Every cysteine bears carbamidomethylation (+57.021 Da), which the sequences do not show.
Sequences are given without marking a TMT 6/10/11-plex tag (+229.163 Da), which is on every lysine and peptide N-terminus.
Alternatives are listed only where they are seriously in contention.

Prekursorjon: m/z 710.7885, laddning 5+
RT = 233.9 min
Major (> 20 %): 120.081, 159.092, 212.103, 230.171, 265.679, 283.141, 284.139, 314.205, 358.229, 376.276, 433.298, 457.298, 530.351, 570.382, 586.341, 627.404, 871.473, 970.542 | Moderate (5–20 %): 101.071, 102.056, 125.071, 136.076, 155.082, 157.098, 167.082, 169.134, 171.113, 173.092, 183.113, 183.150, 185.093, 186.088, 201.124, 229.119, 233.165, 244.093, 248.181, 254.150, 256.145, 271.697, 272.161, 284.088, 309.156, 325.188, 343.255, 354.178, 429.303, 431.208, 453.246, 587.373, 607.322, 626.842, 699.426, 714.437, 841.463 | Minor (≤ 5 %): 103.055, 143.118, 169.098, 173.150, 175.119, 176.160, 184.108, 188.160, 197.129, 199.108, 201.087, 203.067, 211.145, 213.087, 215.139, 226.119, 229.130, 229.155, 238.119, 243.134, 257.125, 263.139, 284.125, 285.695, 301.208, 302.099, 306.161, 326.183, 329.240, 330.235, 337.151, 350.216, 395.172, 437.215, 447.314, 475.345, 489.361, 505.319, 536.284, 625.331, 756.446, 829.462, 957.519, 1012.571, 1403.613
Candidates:
1. QVIEGDVPNAAVTAVVEPWFLGAGADSPPGK | 90%
PTMs: only the fixed ones
Mass error: +4.0 ppm
Explained intensity: 80%
What each peak is:
101.071  Q immonium
102.056  E immonium
120.081  F immonium
143.118  int AV-CO
155.082  int PG
157.098  int SP-CO
159.092  W immonium
167.082  int SP-H2O
169.134  int VP-CO
171.113  int AV
173.092  int TA
183.113  int VT-H2O
184.108  int PN-CO
185.093  int SP
186.088  int NA
197.129  int VP
201.124  int VT
203.067  int DS
212.103  int PN
215.139  int IE-CO
229.119  int VE
230.171  intact tag
243.134  int IE
244.093  int GAD
254.150  int AVT-H2O
256.145  int PW-CO
257.125  int NAA
265.679  y3^2
272.161  int AVT
283.141  int PNA
284.088  int EGD-H2O
284.139  int PW
302.099  int EGD
314.205  y4^2
330.235  a1
354.178  int PNAA
358.229  b1
376.276  y1
429.303  a2
431.208  int PWF
433.298  y2
453.246  int PNAAV
457.298  b2
530.351  y3
570.382  b3
627.404  y4
699.426  b4
714.437  y5
756.446  b5
829.462  y6
871.473  b6
957.519  y8
970.542  b7

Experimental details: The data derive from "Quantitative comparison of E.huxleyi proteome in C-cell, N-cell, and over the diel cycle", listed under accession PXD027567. Taxon: Emiliania huxleyi. Protease used: trypsin. Mass spectrometer Q Exactive HF, fragmentation HCD.